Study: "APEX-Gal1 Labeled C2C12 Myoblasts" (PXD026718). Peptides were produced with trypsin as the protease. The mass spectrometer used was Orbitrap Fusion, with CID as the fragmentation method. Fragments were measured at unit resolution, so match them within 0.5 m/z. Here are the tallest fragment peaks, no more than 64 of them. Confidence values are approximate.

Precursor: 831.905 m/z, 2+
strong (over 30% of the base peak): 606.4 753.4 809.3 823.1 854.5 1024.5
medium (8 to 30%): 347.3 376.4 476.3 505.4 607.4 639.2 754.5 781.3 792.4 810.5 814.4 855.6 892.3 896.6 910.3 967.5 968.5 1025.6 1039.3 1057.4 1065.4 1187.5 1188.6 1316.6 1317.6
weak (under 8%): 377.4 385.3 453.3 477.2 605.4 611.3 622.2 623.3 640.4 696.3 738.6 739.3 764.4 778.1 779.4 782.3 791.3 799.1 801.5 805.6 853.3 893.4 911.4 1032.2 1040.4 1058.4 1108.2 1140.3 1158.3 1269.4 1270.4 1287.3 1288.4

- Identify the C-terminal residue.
  K, lysine.

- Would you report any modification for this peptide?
  Yes, specifically carbamidomethylation on C2 and a TMT 6/10/11-plex tag on K11.

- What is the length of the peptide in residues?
  It has 11 residues.

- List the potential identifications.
  WC[+57.0215]EYGLTFTEK[+229.1629]
Match confidence: 99%

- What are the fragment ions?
  347.3 is b_2, 376.4 is y_1, 377.4 is y_1 isotope, 476.3 is b_3, 477.2 is b_3 isotope, 505.4 is y_2, 606.4 is y_3, 607.4 is y_3 isotope, 611.3 is a_4, 639.2 is b_4, 640.4 is b_4 isotope, 696.3 is b_5, 753.4 is y_4, 754.5 is y_4 isotope, 781.3 is a_6, 791.3 is b_6-H2O, 809.3 is b_6, 810.5 is b_6 isotope, 823.1 is precursor-H2O++, 854.5 is y_5, 855.6 is y_5 isotope, 892.3 is b_7-H2O, 893.4 is b_7-H2O isotope, 910.3 is b_7, 911.4 is b_7 isotope, 967.5 is y_6, 968.5 is y_6 isotope, 1024.5 is y_7, 1025.6 is y_7 isotope, 1057.4 is b_8, 1058.4 is b_8 isotope, 1158.3 is b_9, 1187.5 is y_8, 1188.6 is y_8 isotope, 1316.6 is y_9, 1317.6 is y_9 isotope

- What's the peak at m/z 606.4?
  m/z: 606.4 | Ion: y_3 | Description: the last 3 residues (TEK), charge 1+

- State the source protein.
  Non-selective voltage-gated ion channel VDAC2 (Vdac2, Q60930), residues 76 to 86.

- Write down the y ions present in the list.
  y1, y2, y3, y4, y5, y6, y7, y8 and y9.

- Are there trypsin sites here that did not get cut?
  Missed sites: 0.